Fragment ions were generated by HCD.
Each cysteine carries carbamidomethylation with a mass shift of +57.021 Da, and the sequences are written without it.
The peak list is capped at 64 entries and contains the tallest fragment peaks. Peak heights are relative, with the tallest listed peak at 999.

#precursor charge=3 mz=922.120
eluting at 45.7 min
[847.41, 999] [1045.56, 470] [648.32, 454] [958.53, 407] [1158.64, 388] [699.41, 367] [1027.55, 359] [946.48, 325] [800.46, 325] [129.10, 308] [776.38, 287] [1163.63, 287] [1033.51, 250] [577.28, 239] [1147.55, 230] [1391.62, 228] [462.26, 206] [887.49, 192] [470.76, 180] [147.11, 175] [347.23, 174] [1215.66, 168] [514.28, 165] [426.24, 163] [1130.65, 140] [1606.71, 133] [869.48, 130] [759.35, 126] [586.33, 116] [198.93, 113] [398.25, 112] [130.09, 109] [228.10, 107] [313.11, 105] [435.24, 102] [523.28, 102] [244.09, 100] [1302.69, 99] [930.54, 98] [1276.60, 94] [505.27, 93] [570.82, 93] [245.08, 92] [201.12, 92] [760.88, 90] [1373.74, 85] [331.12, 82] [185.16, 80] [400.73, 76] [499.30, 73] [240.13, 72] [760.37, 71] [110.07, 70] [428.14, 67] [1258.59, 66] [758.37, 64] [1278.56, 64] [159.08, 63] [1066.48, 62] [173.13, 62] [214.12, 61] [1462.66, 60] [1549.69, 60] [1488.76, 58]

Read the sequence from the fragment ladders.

The neutral mass is 2763.338 Da for the 3+ precursor at m/z 922.120.

Reading from the C-terminal end, the y series starts at water plus a proton (19.018):
y1 147.11: +128.09 = K
y3 347.23: +200.12 = possibly L/I + S, or T + V
y4 462.26: +115.03 = D
y5 577.28: +115.02 = D
y6 648.32: +71.04 = A
y7 776.38: +128.06 = Q
y8 847.41: +71.03 = A
y9 946.48: +99.07 = V
y10 1033.51: +87.03 = S
y11 1147.55: +114.04 = N
y12 1276.60: +129.05 = E
y13 1391.62: +115.02 = D
y14 1462.66: +71.04 = A
y15 1549.69: +87.03 = S
y16 1606.71: +57.02 = G
Beyond the last y ion, up to the whole peptide (MH+): 1157.64 = a stretch of undetermined residues

Start at 1.007 (a proton) and follow the b series from the N-terminus:
b 398.25: +397.24 = a stretch of undetermined residues
b 499.30: +101.05 = T
b 586.33: +87.03 = S
b 699.41: +113.08 = L/I
b 800.46: +101.05 = T
b 887.49: +87.03 = S
b 958.53: +71.04 = A
b 1045.56: +87.03 = S
b 1158.64: +113.08 = L/I
b 1215.66: +57.02 = G
b 1302.69: +87.03 = S
b 1373.74: +71.05 = A
b 1488.76: +115.02 = D

Result: (397.24 Da)TSLTSASLGSADENSVAQADD(200.12 Da)K, incomplete where a mass is shown. I and L are not distinguished.

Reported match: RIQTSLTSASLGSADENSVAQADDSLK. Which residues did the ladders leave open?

397.24: RIQ, 397.244 by calculation
200.12: SL, 200.116 by calculation
Its calculated mass is 2763.352 Da, and the precursor gives 2763.338.

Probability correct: 99%
Identified fragments: {"y1": 147.11, "y3": 347.23, "y4": 462.26, "y5": 577.28, "y6": 648.32, "y7": 776.38, "y8": 847.41, "y9": 946.48, "y10": 1033.51, "y11": 1147.55, "y12": 1276.60, "y13": 1391.62, "y14": 1462.66, "y15": 1549.69, "y16": 1606.71, "b3": 398.25, "b4": 499.30, "b5": 586.33, "b6": 699.41, "b7": 800.46, "b7++": 400.73, "b8": 887.49, "b9": 958.53, "b10": 1045.56, "b10++": 523.28, "b11": 1158.64, "b12": 1215.66, "b13": 1302.69, "b14": 1373.74, "b15": 1488.76, "y1-H2O": 129.10, "y1-NH3": 130.09, "y7-H2O": 758.37, "y7-NH3": 759.35, "y12-H2O": 1258.59, "b8-H2O": 869.48, "b8-H2O++": 435.24, "b9-H2O++": 470.76, "b10-H2O": 1027.55, "b10-H2O++": 514.28, "b11-H2O++": 570.82, "a9": 930.54, "a11": 1130.65, "internal SA": 159.08, "internal SL-CO": 173.13, "internal SL": 201.12, "internal EN": 244.09, "internal DE": 245.08, "internal ENS-H2O": 313.11, "internal ENS": 331.12}